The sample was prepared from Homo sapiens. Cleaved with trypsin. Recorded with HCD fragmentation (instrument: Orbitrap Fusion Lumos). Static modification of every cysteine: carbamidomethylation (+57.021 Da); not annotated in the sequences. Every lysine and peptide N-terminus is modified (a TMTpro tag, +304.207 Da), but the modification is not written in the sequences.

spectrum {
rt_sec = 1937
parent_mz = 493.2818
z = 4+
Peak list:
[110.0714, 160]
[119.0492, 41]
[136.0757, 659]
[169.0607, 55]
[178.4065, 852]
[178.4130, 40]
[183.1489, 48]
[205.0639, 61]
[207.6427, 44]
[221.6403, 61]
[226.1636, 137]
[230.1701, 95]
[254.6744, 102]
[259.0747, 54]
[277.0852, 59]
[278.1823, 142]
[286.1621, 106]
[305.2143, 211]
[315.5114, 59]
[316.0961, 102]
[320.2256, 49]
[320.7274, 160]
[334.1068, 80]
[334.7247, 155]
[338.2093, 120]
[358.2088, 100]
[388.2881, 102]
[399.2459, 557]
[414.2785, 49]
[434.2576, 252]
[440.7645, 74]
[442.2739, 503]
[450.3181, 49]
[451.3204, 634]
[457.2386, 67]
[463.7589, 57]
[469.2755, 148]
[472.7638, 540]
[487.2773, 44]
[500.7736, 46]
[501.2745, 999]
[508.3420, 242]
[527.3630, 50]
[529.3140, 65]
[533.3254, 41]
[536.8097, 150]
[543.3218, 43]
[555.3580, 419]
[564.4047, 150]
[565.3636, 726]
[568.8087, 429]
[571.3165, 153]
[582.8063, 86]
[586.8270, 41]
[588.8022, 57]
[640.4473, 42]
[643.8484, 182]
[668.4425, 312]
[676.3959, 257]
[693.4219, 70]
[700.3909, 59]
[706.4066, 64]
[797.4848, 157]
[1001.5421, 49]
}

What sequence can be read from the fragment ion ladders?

Precursor at m/z 493.2818 and 4+, hence neutral mass 1969.098 Da.

y ladder (C-terminus first), start = water + proton (19.018):
y1 451.3204: +432.3026 = K(+304.21)
y2 508.3420: +57.0216 = G
y3 565.3636: +57.0216 = G
y4 693.4219: +128.0583 = Q
The last y ion falls 1276.68 short of MH+, which corresponds to a gap that this step does not resolve

b series | from N-terminus | start H+ (1.007):
b1 442.2739: +441.2666 = H with the terminal +304.21
b2 555.3580: +113.0841 = L/I
b3 668.4425: +113.0845 = L/I
b4 797.4848: +129.0423 = E
b6 1001.5421: +204.0573 = a mass that would fit G + M(+15.99)

The complement of y 693.4219 lies 276.15 from b 1001.5421: a mass that would fit L/I + Y

Partial sequence: HLLE[204.0573][276.15]QGGK. I and L are not distinguished.

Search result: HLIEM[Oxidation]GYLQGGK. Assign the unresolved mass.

204.0573: M[Oxidation]G, 204.057 by calculation
276.15: YL, 276.147 by calculation
Total: 1969.095 Da calculated, 1969.098 Da from the precursor.

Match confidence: very high
Peak annotations: 451.3204 -> y1 | 226.1636 -> y1++ | 508.3420 -> y2 | 254.6744 -> y2++ | 565.3636 -> y3 | 693.4219 -> y4 | 442.2739 -> b1 | 221.6403 -> b1++ | 555.3580 -> b2 | 278.1823 -> b2++ | 668.4425 -> b3 | 334.7247 -> b3++ | 797.4848 -> b4 | 399.2459 -> b4++ | 472.7638 -> b5++ | 1001.5421 -> b6 | 501.2745 -> b6++ | 582.8063 -> b7++ | 676.3959 -> y4-NH3 | 463.7589 -> b5-H2O++ | 414.2785 -> a1 | 527.3630 -> a2 | 640.4473 -> a3 | 205.0639 -> M[Oxidation]G internal | 259.0747 -> EM[Oxidation]-H2O internal | 277.0852 -> EM[Oxidation] internal | 316.0961 -> EM[Oxidation]G-H2O internal | 334.1068 -> EM[Oxidation]G internal | 110.0714 -> immonium H | 136.0757 -> immonium Y | 305.2143 -> intact tag